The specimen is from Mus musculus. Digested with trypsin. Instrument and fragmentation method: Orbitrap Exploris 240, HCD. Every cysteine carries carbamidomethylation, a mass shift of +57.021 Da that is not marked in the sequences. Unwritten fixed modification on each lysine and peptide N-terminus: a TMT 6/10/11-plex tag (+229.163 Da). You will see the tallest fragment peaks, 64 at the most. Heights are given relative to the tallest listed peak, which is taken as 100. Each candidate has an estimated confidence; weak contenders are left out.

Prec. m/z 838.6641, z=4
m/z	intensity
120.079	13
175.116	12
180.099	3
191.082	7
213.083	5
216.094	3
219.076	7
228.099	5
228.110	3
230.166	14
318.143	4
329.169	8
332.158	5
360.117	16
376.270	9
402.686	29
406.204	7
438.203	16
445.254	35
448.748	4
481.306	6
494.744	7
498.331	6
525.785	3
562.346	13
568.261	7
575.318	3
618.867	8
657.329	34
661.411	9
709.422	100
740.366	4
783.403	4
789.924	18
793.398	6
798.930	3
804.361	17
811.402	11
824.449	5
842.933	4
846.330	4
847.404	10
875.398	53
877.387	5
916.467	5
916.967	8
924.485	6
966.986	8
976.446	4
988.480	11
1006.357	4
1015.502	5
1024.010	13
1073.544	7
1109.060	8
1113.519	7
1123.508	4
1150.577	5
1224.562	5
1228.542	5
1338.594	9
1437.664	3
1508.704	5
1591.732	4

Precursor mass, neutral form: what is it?
3350.627 Da, from (m/z − 1.00728) × 4.

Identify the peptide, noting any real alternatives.
SQPDM[+15.9949]AIM[+15.9949]AVNTFVKDCEDPNPLIR
Chance of being right: 99%
Runners-up: -

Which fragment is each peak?
- 175.116: y1 +R
- 498.331: y4 +PLI
- 709.422: y6 +PN
- 824.449: y7 +D
- 1113.519: y9 +CE
- 1228.542: y10 +D
- 793.398: y11^2 +K
- 842.933: y12^2 +V
- 916.467: y13^2 +F
- 966.986: y14^2 +T
- 1024.010: y15^2 +N
- 1073.544: y16^2 +V
- 1109.060: y17^2 +A
- 445.254: b2 +SQ
- 657.329: b4 +PD
- 804.361: b5 +M[+15.9949]
- 875.398: b6 +A
- 988.480: b7 +I
- 481.306: y4-NH3
- 1015.502: y15-NH3^2
- 740.366: b5-CH4SO
- 811.402: b6-CH4SO
- 924.485: b7-CH4SO
- 847.404: a6
- 191.082: M[+15.9949]A-CO internal
- 213.083: PD internal
- 216.094: NT internal
- 219.076: M[+15.9949]A internal
- 318.143: M[+15.9949]AV internal
- 332.158: M[+15.9949]AI internal
- 360.117: PDM[+15.9949] internal
- 120.079: immonium F
- 230.166: intact tag
- 916.967: y13^2 iso1

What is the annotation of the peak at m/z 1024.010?
What appears at m/z 1024.010 is y15^2, namely the last 15 residues (NTFVKDCEDPNPLIR), charge 2+.

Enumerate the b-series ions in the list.
b2, b4, b5, b6 and b7.

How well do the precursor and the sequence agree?
The computed m/z is 838.6751; the error is therefore -13.2 ppm.